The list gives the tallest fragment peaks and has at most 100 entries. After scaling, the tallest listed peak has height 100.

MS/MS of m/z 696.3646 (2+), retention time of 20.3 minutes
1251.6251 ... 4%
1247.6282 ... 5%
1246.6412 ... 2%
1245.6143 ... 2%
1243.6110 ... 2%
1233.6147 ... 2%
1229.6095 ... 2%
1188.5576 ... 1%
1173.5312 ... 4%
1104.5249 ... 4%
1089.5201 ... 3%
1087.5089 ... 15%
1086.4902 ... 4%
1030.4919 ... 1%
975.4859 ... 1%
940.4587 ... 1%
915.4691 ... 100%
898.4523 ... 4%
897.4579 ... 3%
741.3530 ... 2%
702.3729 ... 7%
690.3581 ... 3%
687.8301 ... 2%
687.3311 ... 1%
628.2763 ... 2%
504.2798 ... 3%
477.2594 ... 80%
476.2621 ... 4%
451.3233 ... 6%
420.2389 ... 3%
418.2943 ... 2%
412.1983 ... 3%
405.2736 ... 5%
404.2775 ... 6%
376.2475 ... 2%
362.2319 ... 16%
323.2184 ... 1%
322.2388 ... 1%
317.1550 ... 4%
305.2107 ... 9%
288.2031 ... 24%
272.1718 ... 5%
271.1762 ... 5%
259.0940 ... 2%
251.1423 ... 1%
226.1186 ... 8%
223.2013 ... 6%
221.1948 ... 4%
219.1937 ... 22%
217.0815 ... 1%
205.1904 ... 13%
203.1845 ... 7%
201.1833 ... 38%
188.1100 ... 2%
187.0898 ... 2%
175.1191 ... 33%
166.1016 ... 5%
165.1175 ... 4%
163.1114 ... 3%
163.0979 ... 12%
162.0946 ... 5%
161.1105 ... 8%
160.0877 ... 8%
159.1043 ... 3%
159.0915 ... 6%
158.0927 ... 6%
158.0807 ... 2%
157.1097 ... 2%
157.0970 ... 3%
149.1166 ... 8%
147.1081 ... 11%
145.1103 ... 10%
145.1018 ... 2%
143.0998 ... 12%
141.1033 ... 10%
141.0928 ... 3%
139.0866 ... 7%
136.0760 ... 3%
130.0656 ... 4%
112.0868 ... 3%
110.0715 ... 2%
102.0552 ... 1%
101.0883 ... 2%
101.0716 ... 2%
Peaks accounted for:
101.07	imm. Q
102.06	imm. E
112.09	imm. R-NH3
157.11	y(1)-H2O+
158.09	y(1)-NH3+
159.09	imm. W
175.12	y(1)+
217.08	internal SE
226.12	internal PQ
271.18	y(2)-NH3+
288.20	y(2)+
305.21	cleaved tag
362.23	b(1)+
412.20	internal PQW
477.26	b(2)+
504.28	y(4)+
628.28	internal PQWSE
690.36	y(5)+
702.37	b(4)+
741.35	internal PQWSEL
897.46	y(7)-H2O+
898.45	y(7)-NH3+
915.47	y(7)+
975.49	b(6)+
1030.49	y(8)+
1087.51	b(7)-NH3+
1104.52	b(7)+
Leading candidate: [+304.2054]-GDPQWSELR
Match probability: 0.99
Molecular formula: C54[13C]7H94N17[15N]O19 | Calculated mass: 1390.7148 Da | Precursor mass error: -0.1 ppm | Explained intensity: 53% | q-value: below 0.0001 | Source protein: Dmx-like 2 (A0A3Q1G2Q7) | Location: 1565-1573 | Measured neutral mass: 1390.715 Da | Order not shown by the fragments: P3-Q4

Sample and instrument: The sample analysed here came from Acanthochromis polyacanthus. The sample: material: whole brain; time: juvenile, 5 weeks old; extract: protein, tryptic peptides, SCX fractionated; mixed channels: control and elevated CO2 (short-term, long-term, inter-generational) for sensitive and tolerant parental phenotypes. Cleavage enzyme: trypsin. Acquisition instrument: Q Exactive HF.